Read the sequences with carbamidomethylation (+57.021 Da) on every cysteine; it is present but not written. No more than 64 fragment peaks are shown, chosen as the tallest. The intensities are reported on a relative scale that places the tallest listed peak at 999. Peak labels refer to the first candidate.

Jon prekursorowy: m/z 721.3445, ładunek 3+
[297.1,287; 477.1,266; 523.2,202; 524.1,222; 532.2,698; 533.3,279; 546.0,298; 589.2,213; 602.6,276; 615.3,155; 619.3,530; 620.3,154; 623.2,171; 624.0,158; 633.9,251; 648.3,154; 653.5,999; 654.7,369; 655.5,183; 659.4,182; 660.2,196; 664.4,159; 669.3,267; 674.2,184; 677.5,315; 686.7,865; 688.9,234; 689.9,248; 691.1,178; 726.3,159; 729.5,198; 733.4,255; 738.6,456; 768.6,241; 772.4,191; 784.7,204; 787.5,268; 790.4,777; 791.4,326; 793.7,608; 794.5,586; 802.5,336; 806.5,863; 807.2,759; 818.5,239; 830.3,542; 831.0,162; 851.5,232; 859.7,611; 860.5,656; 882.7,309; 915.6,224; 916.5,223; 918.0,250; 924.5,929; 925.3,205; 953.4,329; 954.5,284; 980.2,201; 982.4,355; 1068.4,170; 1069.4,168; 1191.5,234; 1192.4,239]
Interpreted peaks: 532.2 (y4); 619.3 (y5); 733.4 (y6); 790.4 (y7); 953.4 (y8); 1068.4 (y9); 602.6 (y10++); 653.5 (y11++); 738.6 (y13++); 802.5 (y14++); 859.7 (y15++); 924.5 (y16++); 686.7 (b12++); 660.2 (b18+++); 297.1 (b3-H2O); 669.3 (b6-H2O); 726.3 (b7-H2O); 1191.5 (b11-H2O); 772.4 (b14++ or y7-H2O); 533.3 (y4 M+1); 620.3 (y5 M+1); 791.4 (y7 M+1)
First choice: EGQEDQGLTK(+8.01)DYGNSPLHR(+10.01)
Chance of being right: 0.99
Next best: n/a
Error: -1.8 ppm
Bonds covered: 13 of 18
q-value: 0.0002
Protein: Polypyrimidine tract-binding protein 1 (PTBP1, P26599)
Protein's organism: Homo sapiens
Neutral mass: 2161.012 Da
Order not shown by the fragments: E1-Q3, G7-L8, P16-H18

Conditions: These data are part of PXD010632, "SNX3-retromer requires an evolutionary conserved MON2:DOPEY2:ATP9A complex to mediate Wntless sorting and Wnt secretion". The sample was prepared from Homo sapiens. Sample conditions: strain: RPE-1; material: cell lysate; extract: GFP nanotrap immunoprecipitation; silac channels: GFP (light), GFP-SNX3 (medium), GFP-SNX12 (heavy). Peptides were produced with trypsin as the protease. Instrument = LTQ Orbitrap Velos; fragmentation = CID. Low-resolution MS/MS; allow 0.5 m/z on fragment masses.